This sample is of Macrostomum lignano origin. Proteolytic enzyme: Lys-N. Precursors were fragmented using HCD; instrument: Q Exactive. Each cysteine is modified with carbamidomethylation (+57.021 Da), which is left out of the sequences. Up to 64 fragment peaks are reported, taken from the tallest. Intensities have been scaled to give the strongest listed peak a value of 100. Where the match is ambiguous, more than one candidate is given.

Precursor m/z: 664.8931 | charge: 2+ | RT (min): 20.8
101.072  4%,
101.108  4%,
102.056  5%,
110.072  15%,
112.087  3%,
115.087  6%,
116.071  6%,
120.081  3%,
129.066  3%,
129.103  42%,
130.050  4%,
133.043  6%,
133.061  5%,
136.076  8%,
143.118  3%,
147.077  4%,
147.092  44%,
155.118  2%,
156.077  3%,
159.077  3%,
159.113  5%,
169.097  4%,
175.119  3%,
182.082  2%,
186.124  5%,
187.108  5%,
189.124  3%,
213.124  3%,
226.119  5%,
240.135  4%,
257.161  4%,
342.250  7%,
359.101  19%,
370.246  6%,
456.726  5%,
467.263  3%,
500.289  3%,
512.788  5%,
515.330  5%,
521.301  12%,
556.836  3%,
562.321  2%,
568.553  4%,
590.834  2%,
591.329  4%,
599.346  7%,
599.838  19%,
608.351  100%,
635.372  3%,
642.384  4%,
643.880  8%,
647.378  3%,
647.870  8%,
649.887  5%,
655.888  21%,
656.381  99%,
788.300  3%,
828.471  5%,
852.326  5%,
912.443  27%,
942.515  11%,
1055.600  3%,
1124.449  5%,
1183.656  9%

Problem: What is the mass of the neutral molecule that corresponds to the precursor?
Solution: Evaluating 2 × (m/z − 1.00728) gives 1327.772 Da.

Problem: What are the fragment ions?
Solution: 189.124: y2+; 515.330: y5+; 186.124: b2+; 257.161: b3+; 370.246: b4+; 521.301: b10++; 599.346: b12++; 828.471: y8-NH3+; 942.515: y9-NH3+; 1055.600: y10-NH3+; 1183.656: y12-NH3+; 169.097: b2-NH3+; 240.135: b3-NH3+; 467.263: b5-NH3+; 512.788: b10-NH3++; 562.321: b11-NH3++; 590.834: b12-NH3++; 101.108: a1+; 342.250: a4+; 655.888: precursor-H2O++; 656.381: precursor-NH3++; 112.087: R-NH3 immonium

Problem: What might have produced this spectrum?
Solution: KGAINSSRARVGL
Assignment confidence: firm
Alternative assignments: nothing close

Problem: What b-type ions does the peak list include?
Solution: b2, b3, b4, b10 and b12.

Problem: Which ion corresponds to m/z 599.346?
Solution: m/z 599.346 = b12++; the first 12 residues (KGAINSSRARVG), charge 2+.

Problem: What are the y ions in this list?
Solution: y2 and y5.